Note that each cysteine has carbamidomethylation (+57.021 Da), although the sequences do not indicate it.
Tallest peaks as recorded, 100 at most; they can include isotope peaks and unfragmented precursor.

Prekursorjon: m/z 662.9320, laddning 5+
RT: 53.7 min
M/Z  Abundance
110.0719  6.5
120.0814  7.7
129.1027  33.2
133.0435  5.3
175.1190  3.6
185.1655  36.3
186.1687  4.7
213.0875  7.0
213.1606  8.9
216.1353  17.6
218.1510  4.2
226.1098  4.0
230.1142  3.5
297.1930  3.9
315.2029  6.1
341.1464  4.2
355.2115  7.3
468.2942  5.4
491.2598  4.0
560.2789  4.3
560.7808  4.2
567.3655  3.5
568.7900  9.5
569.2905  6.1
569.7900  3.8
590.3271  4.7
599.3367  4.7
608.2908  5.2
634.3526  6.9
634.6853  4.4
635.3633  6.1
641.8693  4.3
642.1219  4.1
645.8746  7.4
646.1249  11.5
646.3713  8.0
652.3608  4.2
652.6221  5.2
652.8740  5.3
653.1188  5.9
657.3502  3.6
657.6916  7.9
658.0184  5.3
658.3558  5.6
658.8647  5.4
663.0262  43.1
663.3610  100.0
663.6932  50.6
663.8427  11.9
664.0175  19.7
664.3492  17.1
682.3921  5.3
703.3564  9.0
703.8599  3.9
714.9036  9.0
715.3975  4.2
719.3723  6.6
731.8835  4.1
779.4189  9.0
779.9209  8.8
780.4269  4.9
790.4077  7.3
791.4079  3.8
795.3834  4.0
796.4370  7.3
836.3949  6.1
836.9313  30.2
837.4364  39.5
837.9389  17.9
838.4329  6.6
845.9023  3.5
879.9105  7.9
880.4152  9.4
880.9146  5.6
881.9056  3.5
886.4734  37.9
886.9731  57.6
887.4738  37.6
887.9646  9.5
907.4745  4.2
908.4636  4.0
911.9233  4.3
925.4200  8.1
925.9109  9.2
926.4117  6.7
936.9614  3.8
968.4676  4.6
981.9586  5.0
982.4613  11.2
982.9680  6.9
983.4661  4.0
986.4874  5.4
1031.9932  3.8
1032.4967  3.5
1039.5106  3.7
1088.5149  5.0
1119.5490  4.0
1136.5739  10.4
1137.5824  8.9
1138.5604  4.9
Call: LVSEVDYRHHLHQWTCLPDQNDVIHAK 90%
Modified residues: only the fixed ones
Theoretical neutral mass: 3309.6102 Da
Mass error: +4.1 ppm
Matched intensity: 19%
Backbone bonds with an ion: 9 of 26
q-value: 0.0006
Explained peaks:
185.1655: a2
129.1027: y1-H2O
1136.5739: y10
568.7900: y10^2
779.4189: y7-NH3
213.1606: b2
1137.5824: y10+i
355.2115: y3
796.4370: y7
110.0719: imm. H
569.2905: y10^2+i
468.2942: y4
682.3921: y6
133.0435: imm. C(cam)
780.4269: y7-NH3+i
186.1687: a2+i
560.2789: y10-NH3^2
907.4745: y8-NH3
560.7808: y10-NH3^2+i
218.1510: y2
1119.5490: y10-NH3
569.7900: y10^2+2i
1039.5106: y9
567.3655: y5
Further peaks fit a co-eluting peptide: SKVDELQRQLAEVSTQR [z=3] - y1 175.1190, b2 216.1353, b3 315.2029, y4 491.2598, y5 590.3271, y6 719.3723, y7 790.4077

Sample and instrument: Species listed for the study: Anolis carolinensis and Pogona vitticeps. The study tests whether genes linked to claws (hair keratin homologs and epidermal differentiation complex genes EDYM1 and EDCCs) are expressed as proteins in lizard claws. Claws or claw-bearing toes and skin of the green anole and bearded dragon were compared by shotgun proteomics. Recorded for this sample: material: back skin. Protease: trypsin. Instrument = Orbitrap Exploris 480; fragmentation = HCD.